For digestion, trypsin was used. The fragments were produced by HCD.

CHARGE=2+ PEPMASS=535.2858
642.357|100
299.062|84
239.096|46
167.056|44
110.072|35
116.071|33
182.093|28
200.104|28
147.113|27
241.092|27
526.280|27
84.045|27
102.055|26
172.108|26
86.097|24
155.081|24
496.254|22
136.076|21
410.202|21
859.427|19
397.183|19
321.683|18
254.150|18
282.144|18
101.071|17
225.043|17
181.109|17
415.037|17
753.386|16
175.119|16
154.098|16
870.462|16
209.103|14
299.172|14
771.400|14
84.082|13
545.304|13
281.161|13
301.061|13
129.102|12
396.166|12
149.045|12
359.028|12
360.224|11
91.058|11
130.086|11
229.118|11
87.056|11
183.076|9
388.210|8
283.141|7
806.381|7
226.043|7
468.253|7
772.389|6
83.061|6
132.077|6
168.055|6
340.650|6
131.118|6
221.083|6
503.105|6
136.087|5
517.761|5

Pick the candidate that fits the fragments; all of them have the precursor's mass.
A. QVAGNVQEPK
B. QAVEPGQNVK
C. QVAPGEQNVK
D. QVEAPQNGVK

B; QAVEPGQNVK.

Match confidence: 99%
Matched peaks:
- imm(E-H2O), 84.05
- imm(K-NH3), 84.08
- imm(N), 87.06
- a1, 101.07
- imm(E), 102.06
- y1-H2O, 129.10
- y1-NH3, 130.09
- y1, 147.11
- a2, 172.11
- b2-H2O, 182.09
- b2-NH3, 183.08
- b2, 200.10
- b3-H2O, 281.16
- b3-NH3, 282.14
- PGQ internal, 283.14
- b3, 299.17
- y6(2+), 321.68
- y3, 360.22
- PGQN internal, 397.18
- b4-H2O, 410.20
- PGQNV internal, 496.25
- prec-H2O(2+), 526.28
- y5, 545.30
- y6, 642.36
- y7-H2O, 753.39
- y7, 771.40
- b8-H2O, 806.38
- y8, 870.46